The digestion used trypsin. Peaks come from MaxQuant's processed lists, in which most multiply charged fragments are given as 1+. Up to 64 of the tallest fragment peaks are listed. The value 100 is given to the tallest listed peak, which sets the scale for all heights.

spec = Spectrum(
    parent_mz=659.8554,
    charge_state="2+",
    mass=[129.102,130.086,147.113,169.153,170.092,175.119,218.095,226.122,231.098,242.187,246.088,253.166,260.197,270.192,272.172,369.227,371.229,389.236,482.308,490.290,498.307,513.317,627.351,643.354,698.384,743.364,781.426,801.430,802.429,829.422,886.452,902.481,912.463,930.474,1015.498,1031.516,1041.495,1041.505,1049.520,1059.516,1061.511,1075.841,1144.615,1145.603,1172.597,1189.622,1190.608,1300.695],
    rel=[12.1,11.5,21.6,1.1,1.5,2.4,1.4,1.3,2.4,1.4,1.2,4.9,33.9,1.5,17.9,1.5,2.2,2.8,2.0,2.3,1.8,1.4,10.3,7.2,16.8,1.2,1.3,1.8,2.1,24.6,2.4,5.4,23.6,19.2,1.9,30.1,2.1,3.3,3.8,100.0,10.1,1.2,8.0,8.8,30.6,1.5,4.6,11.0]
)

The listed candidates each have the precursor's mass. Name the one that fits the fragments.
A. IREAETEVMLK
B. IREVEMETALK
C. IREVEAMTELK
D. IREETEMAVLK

C, i.e. IREVEAMTELK. How many b and y ions does each candidate match? 6 for A, 8 for B, 13 for C and 6 for D.

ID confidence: 99%
Explained peaks: 129.10 (y1-H2O), 130.09 (y1-NH3), 147.11 (y1), 231.10 (int TE), 242.19 (y2-H2O), 253.17 (b2-NH3), 260.20 (y2), 270.19 (b2), 371.23 (y3-H2O), 389.24 (y3), 490.29 (y4), 498.31 (b4), 627.35 (b5), 698.38 (b6), 801.43 (a7), 829.42 (b7), 902.48 (a8), 912.46 (b8-H2O), 930.47 (b8), 1031.52 (y9-H2O), 1041.51 (b9-H2O), 1049.52 (y9), 1059.52 (b9), 1172.60 (b10)